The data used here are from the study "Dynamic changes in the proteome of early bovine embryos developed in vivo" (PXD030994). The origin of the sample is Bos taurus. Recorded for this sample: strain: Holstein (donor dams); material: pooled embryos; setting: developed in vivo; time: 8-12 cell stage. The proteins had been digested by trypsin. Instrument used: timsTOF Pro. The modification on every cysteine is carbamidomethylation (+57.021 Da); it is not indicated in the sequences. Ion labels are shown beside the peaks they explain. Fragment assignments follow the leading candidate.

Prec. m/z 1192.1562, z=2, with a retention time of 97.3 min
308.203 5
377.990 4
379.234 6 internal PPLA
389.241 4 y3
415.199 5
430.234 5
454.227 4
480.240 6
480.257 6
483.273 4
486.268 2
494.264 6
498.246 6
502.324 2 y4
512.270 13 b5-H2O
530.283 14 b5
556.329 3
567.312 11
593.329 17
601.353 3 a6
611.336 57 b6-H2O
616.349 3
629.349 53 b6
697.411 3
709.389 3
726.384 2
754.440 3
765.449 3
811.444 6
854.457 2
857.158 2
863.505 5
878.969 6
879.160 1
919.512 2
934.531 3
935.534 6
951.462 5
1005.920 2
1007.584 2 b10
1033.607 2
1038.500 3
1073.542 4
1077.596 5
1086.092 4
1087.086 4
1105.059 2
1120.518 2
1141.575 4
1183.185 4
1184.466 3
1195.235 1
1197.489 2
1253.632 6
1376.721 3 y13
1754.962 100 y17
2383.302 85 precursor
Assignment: LTVDTVPPLAAEGSVAVFNILEK
P(correct): 60%
Lower-ranked matches: anything else (prob. 40%)